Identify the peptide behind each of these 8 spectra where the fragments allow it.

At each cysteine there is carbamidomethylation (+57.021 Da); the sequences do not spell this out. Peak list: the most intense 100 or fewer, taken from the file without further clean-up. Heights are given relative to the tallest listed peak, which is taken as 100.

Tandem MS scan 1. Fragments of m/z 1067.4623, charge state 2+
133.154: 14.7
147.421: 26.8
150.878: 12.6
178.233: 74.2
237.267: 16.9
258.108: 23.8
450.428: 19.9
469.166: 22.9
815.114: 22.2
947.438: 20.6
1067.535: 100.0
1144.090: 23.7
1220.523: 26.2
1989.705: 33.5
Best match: AADVGGDADAASDAGSDAGGGDLAK (60%)
Measured neutral mass: 2132.910 Da
Peak assignments: 1220.523 y14 | 258.108 b3 | 947.438 y11

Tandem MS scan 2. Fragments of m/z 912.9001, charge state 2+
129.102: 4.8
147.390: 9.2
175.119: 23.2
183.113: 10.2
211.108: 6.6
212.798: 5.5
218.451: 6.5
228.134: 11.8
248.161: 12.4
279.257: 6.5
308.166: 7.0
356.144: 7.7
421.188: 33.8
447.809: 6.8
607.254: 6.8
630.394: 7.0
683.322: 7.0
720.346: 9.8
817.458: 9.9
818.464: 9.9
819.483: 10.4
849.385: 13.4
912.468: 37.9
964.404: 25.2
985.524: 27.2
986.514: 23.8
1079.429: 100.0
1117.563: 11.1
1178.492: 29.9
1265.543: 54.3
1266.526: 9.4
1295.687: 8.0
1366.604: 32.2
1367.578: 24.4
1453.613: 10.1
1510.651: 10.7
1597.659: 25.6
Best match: LNSGSTSVDDELADMDR (99%)
Explained intensity: 60%; Protein match: Huntington interacting protein related 1 isoform X1 (LOC113501983, A0A7E5WEL9); Measured neutral mass: 1823.786 Da
Peak assignments: 1079.429 y9 | 1265.543 y11 | 421.188 y3 | 1366.604 y12 | 1178.492 y10 | 1597.659 y15 | 964.404 y8 | 175.119 y1 | 849.385 y7 | 228.134 b2 | 1510.651 y14 | 1453.613 y13 | 720.346 y6 | 607.254 y5 | 211.108 b2-NH3

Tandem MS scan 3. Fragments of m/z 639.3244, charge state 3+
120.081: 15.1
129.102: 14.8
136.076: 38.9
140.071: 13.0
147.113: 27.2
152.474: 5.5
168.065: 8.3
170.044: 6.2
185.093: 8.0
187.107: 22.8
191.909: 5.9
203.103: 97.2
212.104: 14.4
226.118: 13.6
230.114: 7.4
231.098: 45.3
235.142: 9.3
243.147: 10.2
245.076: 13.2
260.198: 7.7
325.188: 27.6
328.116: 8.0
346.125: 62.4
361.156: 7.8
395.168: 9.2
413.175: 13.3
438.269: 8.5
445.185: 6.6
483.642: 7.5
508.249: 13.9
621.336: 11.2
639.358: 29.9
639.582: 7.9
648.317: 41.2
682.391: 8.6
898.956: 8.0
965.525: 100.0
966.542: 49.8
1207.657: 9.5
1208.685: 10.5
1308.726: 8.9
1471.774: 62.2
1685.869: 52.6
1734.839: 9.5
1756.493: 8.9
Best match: TEDVYTNKPWFQFLK (99%)
Explained intensity: 60%; Protein match: Uncharacterized protein LOC113496851 (LOC113496851, A0A7E5VUK0); Measured neutral mass: 1914.951 Da
Peak assignments: 965.525 y7 | 203.103 a2 | 346.125 b3 | 1471.774 y11 | 1685.869 y13 | 231.098 b2 | 136.076 immonium Y | 147.113 y1 | 120.081 immonium F | 129.102 y1-H2O | 245.076 int(ED) | 243.147 int(NK) | 1207.657 y9 | 682.391 y5 | 328.116 b3-H2O | 898.956 y14-H2O²⁺ | 260.198 y2

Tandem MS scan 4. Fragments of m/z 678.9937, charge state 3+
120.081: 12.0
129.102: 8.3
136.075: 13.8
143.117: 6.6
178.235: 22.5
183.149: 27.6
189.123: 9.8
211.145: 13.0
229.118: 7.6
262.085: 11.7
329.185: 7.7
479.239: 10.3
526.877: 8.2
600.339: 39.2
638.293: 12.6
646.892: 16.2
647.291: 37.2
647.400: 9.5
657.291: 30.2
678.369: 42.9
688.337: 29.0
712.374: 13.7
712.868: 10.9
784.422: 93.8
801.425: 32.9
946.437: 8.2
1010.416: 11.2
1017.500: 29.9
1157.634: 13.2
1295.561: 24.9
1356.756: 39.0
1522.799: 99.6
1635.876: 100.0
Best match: IDEM(+15.99)EYNVLQPSPLNEK (90%)
Explained intensity: 20%; Measured neutral mass: 2033.959 Da
Peak assignments: 784.422 y7 | 600.339 y5 | 136.075 immonium Y | 1010.416 b8 | 129.102 y1-H2O | 229.118 b2

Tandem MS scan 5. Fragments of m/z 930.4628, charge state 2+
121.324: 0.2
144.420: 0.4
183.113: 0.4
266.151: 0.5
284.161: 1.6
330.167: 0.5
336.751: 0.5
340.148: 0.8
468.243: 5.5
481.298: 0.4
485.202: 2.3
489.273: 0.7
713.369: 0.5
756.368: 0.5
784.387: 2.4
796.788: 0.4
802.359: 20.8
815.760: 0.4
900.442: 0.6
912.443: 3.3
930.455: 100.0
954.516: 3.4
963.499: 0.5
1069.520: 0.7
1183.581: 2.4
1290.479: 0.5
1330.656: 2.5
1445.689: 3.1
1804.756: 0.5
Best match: VTTLDFNDGLASHSVQR (90%)
Explained intensity: 10%; Protein match: Uncharacterized protein LOC113502833 (LOC113502833, A0A7E5WI43); Measured neutral mass: 1858.911 Da
Peak assignments: 954.516 y9 | 1445.689 y13 | 1330.656 y12 | 1183.581 y11 | 284.161 b3-H2O | 489.273 y4 | 1069.520 y10 | 713.369 y6 | 330.167 int(TLD) | 183.113 b2-H2O

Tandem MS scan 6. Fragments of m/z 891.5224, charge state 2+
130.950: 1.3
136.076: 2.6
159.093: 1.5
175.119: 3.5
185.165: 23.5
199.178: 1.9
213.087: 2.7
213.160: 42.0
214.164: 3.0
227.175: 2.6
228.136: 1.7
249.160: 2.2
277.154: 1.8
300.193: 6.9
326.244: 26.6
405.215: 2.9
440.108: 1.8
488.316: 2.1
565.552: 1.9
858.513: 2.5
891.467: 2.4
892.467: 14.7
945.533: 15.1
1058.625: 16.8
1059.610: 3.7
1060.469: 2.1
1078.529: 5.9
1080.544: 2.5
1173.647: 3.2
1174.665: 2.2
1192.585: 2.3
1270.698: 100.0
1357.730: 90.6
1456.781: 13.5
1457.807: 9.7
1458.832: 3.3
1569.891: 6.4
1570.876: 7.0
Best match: VILVSPDISQEIVLTR (99%)
Explained intensity: 83%; Measured neutral mass: 1781.030 Da
Peak assignments: 1270.698 y11 | 1357.730 y12 | 213.160 b2 | 326.244 b3 | 185.165 a2 | 1058.625 y9 | 945.533 y8 | 1456.781 y13 | 300.193 int(LVS) | 1569.891 y14 | 175.119 y1 | 1173.647 y10 | 214.164 b2 13C | 213.087 int(PD) | 227.175 int(IL) | 858.513 y7 | 488.316 y4

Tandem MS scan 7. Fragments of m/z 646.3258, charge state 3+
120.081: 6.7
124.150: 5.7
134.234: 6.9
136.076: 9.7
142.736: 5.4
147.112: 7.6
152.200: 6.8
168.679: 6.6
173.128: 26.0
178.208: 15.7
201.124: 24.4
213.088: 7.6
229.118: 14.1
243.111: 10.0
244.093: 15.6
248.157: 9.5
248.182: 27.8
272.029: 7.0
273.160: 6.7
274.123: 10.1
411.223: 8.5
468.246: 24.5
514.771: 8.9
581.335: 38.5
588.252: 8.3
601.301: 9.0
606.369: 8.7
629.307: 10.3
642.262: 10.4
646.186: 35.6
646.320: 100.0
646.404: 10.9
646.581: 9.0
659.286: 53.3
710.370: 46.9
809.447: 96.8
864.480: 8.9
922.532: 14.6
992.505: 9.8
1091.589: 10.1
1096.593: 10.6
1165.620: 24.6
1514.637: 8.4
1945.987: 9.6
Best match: LCAENAIDQLVELGYTK (99%)
Explained intensity: 52%; Measured neutral mass: 1935.956 Da
Peak assignments: 809.447 y7 | 659.286 b6 | 710.370 y6 | 581.335 y5 | 1165.620 y10 | 468.246 y4 | 201.124 int(ID-CO) | 244.093 int(EN) | 922.532 y8 | 229.118 int(ID) | 642.262 b6-NH3 | 274.123 b2 | 136.076 immonium Y | 248.157 y2 | 411.223 y3 | 588.252 b5 | 147.112 y1

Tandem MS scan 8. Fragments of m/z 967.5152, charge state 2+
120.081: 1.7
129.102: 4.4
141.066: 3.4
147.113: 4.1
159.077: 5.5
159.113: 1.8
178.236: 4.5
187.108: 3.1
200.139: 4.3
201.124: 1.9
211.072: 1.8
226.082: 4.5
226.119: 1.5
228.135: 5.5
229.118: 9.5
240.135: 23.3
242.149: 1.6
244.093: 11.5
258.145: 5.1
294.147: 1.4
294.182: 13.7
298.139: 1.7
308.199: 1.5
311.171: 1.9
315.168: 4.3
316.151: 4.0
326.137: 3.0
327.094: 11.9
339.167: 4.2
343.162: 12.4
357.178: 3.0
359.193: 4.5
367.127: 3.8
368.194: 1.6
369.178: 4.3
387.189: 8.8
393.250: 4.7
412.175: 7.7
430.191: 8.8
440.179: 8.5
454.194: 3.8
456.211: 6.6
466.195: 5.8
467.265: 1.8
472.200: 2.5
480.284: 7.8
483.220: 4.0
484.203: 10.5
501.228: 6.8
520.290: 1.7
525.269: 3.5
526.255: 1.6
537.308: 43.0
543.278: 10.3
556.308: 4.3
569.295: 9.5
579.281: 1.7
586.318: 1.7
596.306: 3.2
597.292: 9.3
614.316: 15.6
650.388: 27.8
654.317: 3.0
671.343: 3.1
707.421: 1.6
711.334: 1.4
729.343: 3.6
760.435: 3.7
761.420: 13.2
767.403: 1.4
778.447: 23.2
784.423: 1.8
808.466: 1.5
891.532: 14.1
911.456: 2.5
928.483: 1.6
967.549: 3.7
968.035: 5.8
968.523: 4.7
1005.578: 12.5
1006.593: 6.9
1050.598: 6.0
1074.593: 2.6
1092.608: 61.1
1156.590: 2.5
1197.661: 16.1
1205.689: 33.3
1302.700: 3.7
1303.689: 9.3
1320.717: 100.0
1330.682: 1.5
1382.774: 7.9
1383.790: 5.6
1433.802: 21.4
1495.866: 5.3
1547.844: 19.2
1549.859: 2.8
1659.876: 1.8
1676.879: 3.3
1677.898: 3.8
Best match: ASVENIDLSNIQLGSVFK (99%)
Explained intensity: 77%; Measured neutral mass: 1933.016 Da
Peak assignments: 1320.717 y12 | 1092.608 y10 | 537.308 y5 | 1205.689 y11 | 650.388 y6 | 240.135 b3-H2O | 778.447 y7 | 1433.802 y13 | 1547.844 y14 | 614.316 b6 | 891.532 y8 | 294.182 y2 | 761.420 y7-NH3 | 1005.578 y9 | 343.162 int(VEN) | 244.093 int(EN) | 484.203 b5-NH3 | 229.118 int(VE) | 1303.689 y12-NH3 | 597.292 b6-NH3 | 387.189 b4 | 430.191 int(SVEN) | 480.284 y4 | 501.228 b5 | 159.077 b2 | 228.135 int(NI) | 258.145 b3 | 393.250 y3 | 359.193 a4 | 226.082 int(EN-H2O) | 129.102 y1-H2O | 200.139 int(NI-CO) | 315.168 int(LSN) | 369.178 b4-H2O | 339.167 int(ENI-H2O) | 147.113 y1 | 483.220 b5-H2O | 316.151 int(SVE) | 1302.700 y12-H2O | 760.435 y7-H2O | 729.343 b7 | 141.066 b2-H2O | 1676.879 y15 | 596.306 b6-H2O | 187.108 int(SV) | 357.178 int(ENI) | 1074.593 y10-H2O | 1156.590 b11 | 911.456 b9-H2O | 201.124 int(LS) | 159.113 int(SV-CO) | 1659.876 y15-NH3 | 586.318 a6 | 298.139 int(SVE-H2O) | 120.081 immonium F | 242.149 int(IQ) | 711.334 b7-H2O

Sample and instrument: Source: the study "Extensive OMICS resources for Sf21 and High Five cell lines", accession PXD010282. The study's record names Spodoptera frugiperda and Trichoplusia ni. Enzymatic digestion was performed using trypsin. Peaks come from MaxQuant's processed lists, in which most multiply charged fragments are given as 1+.